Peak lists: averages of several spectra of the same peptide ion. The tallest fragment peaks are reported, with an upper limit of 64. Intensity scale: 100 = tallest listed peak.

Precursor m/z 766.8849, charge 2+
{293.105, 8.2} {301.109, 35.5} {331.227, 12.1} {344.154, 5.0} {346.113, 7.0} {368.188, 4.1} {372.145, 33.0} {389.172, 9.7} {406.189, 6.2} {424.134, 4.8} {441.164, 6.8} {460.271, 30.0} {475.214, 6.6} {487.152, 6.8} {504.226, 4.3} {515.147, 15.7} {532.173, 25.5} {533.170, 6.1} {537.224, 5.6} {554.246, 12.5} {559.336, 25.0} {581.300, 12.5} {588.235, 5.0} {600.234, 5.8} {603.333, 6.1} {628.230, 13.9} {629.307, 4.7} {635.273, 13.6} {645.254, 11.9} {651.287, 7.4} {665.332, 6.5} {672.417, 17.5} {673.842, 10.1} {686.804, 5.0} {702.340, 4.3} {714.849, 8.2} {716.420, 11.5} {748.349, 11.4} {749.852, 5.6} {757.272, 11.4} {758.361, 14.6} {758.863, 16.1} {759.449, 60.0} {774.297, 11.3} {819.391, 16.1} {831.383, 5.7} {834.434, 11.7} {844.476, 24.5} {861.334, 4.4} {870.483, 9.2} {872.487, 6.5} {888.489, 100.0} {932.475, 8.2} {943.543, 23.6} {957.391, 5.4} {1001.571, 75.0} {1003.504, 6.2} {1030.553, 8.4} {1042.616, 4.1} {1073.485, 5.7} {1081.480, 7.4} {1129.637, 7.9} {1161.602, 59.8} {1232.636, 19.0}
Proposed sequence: DANAC[+57.0215]LESLVEALK (near certain)
Modified residues: carbamidomethylation on C5
Elemental formula: C64H109N17O24S
Bonds covered: 10 of 13
Residues the ladder does not order: D1-A2, A12-K14
Fragment assignments:
{293.105, 8.2} [unassigned] {301.109, 35.5} [b3] {331.227, 12.1} [y3] {344.154, 5.0} [a4] {346.113, 7.0} [internal NAC[+57.0215]] {368.188, 4.1} [unassigned] {372.145, 33.0} [b4] {389.172, 9.7} [unassigned] {406.189, 6.2} [unassigned] {424.134, 4.8} [unassigned] {441.164, 6.8} [unassigned] {460.271, 30.0} [y4] {475.214, 6.6} [unassigned] {487.152, 6.8} [unassigned] {504.226, 4.3} [unassigned] {515.147, 15.7} [b5-NH3] {532.173, 25.5} [b5] {533.170, 6.1} [b5 iso1] {537.224, 5.6} [unassigned] {554.246, 12.5} [unassigned] {559.336, 25.0} [y5] {581.300, 12.5} [y10++] {588.235, 5.0} [unassigned] {600.234, 5.8} [unassigned] {603.333, 6.1} [unassigned] {628.230, 13.9} [b6-NH3] {629.307, 4.7} [unassigned] {635.273, 13.6} [unassigned] {645.254, 11.9} [b6] {651.287, 7.4} [unassigned] {665.332, 6.5} [y12-NH3++] {672.417, 17.5} [y6] {673.842, 10.1} [y12++] {686.804, 5.0} [unassigned] {702.340, 4.3} [unassigned] {714.849, 8.2} [unassigned] {716.420, 11.5} [unassigned] {748.349, 11.4} [unassigned] {749.852, 5.6} [unassigned] {757.272, 11.4} [b7-NH3] {758.361, 14.6} [p-NH3++] {758.863, 16.1} [p-NH3++ iso1] {759.449, 60.0} [y7] {774.297, 11.3} [b7] {819.391, 16.1} [unassigned] {831.383, 5.7} [unassigned] {834.434, 11.7} [unassigned] {844.476, 24.5} [unassigned] {861.334, 4.4} [b8] {870.483, 9.2} [y8-H2O] {872.487, 6.5} [unassigned] {888.489, 100.0} [y8] {932.475, 8.2} [unassigned] {943.543, 23.6} [unassigned] {957.391, 5.4} [b9-NH3] {1001.571, 75.0} [y9] {1003.504, 6.2} [unassigned] {1030.553, 8.4} [unassigned] {1042.616, 4.1} [unassigned] {1073.485, 5.7} [b10] {1081.480, 7.4} [unassigned] {1129.637, 7.9} [unassigned] {1161.602, 59.8} [y10] {1232.636, 19.0} [y11]

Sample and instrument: The sample was obtained from Zea mays. Ions fragmented via CID.